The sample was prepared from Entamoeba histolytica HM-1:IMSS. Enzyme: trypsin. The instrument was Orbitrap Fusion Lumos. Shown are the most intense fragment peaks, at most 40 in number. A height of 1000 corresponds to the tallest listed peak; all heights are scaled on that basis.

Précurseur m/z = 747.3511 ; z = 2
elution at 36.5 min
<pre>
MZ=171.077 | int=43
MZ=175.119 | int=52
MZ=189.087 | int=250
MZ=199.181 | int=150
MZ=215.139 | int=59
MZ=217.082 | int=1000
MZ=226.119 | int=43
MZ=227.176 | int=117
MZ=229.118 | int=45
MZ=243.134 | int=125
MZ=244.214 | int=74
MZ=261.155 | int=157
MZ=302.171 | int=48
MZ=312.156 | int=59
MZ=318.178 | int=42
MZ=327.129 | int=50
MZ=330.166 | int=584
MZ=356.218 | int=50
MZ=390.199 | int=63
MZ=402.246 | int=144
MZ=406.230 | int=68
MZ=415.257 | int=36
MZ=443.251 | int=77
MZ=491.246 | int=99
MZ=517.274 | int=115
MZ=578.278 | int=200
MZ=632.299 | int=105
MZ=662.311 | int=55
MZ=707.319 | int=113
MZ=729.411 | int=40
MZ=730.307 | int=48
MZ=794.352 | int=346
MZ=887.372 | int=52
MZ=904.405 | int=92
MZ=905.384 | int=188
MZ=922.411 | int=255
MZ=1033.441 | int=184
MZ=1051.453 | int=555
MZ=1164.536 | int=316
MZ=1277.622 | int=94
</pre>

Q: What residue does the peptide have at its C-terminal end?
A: K, lysine.

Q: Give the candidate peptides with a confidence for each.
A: SELLEQSESTENK - 99%

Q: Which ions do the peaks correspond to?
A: {"217.08": "b2", "330.17": "b3", "1051.45": "y9", "794.35": "y7", "1164.54": "y10", "922.41": "y8", "189.09": "a2", "578.28": "y5", "905.38": "y8-NH3", "1033.44": "y9-H2O", "261.16": "y2", "199.18": "internal LL-CO", "243.13": "internal EL", "227.18": "internal LL", "707.32": "y6", "491.25": "y4", "1277.62": "y11", "904.41": "y8-H2O", "443.25": "b4", "390.20": "y3", "312.16": "b3-H2O", "215.14": "internal EL-CO", "356.22": "internal ELL", "302.17": "a3", "415.26": "a4"}